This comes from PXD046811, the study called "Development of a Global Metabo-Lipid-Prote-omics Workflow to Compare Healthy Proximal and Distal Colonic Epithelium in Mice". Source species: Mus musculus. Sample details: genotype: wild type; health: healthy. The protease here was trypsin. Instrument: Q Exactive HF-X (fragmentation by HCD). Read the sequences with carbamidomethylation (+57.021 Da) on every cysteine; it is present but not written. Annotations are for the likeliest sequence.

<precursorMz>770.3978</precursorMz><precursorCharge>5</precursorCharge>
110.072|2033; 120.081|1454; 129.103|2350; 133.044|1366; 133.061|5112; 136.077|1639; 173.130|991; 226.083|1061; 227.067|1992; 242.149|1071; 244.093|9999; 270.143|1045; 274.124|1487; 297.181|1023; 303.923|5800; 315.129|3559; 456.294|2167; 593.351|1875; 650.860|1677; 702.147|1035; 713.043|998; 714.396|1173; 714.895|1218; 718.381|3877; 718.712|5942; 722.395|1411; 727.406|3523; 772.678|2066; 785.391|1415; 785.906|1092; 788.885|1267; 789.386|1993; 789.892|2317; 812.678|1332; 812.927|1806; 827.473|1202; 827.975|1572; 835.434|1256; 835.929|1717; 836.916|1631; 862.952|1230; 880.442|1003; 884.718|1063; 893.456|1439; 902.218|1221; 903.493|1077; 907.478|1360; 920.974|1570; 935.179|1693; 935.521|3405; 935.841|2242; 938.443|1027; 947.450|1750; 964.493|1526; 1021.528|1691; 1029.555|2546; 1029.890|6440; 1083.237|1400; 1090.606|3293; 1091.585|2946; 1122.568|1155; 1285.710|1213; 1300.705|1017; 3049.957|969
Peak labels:
- y4, 456.294
- y5, 593.351
- y5^2, 297.181
- y6, 722.395
- y12^2, 714.396
- y14^2, 827.473
- y19^2, 1090.606
- y19^3, 727.406
- y24^3, 935.179
- y26^3, 1029.555
- b2, 244.093
- b3, 315.129
- b2-H2O, 226.083
- b2-NH3, 227.067
- imm. H, 110.072
- imm. C(cam), 133.044
- imm. Y, 136.077
- y12^2 iso1, 714.895
- y14^2 iso1, 827.975
- y24^3 iso1, 935.521
- y26^3 iso1, 1029.890
Ranking:
1) DQASSLCPWPHYLLPDTNVLLHQIDVLEHPAIR - fairly confident
Molecular formula: C174H267N47O50S | Species: Mus musculus | Order not fixed by the main ion series: D1-Q2, S4-C7, P8-W9, P10-L14, P15-V19, H22-L27, P30-R33